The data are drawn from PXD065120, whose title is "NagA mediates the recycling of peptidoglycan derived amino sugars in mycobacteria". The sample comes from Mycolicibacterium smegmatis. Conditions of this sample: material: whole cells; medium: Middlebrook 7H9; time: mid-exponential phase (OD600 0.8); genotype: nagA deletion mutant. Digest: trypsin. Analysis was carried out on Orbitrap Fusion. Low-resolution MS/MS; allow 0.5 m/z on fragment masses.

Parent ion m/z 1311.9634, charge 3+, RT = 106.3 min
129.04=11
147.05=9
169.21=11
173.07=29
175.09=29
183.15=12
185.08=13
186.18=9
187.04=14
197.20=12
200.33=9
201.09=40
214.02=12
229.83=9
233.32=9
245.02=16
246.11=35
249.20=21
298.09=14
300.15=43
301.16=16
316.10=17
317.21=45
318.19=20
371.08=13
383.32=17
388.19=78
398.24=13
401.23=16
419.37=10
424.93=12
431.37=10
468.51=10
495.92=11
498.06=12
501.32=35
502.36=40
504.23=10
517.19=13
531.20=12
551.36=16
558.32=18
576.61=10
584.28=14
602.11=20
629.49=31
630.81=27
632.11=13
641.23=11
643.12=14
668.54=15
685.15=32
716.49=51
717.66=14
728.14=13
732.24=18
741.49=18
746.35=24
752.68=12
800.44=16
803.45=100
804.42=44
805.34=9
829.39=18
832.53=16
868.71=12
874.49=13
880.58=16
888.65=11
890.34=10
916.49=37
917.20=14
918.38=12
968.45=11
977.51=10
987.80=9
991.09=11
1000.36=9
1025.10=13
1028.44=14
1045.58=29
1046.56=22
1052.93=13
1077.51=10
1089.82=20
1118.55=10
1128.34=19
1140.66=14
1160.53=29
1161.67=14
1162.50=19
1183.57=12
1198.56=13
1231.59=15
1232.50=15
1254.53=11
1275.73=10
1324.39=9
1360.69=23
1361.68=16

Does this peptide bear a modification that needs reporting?
Yes, record oxidation on M18.

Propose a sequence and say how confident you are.
* AEVTDDDGKPVATSIVTM[Oxidation]LGEAEIDEADEISSQIAAAR [99%]

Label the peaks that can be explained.
175.09,y1
246.11,y2
317.21,y3
388.19,y4
501.32,y5
629.49,y6
716.49,y7
803.45,y8
916.49,y9
1045.58,y10
1160.53,y11
1231.59,y12
1360.69,y13
201.09,b2
300.15,b3
401.23,b4
746.35,b7
1028.44,b10
1198.56,b12
173.07,a2
717.66,y7 isotope
804.42,y8 isotope
1046.56,y10 isotope
1161.67,y11 isotope
1232.50,y12 isotope
1361.68,y13 isotope

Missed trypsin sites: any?
No missed sites.

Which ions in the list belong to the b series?
b2, b3, b4, b7, b10 and b12.

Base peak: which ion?
m/z 803.45: y8, the last 8 residues (SSQIAAAR), charge 1+.

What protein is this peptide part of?
UPF0336 protein MSMEG_0948 (MSMEG_0948, A0QR13), residues 125 to 162.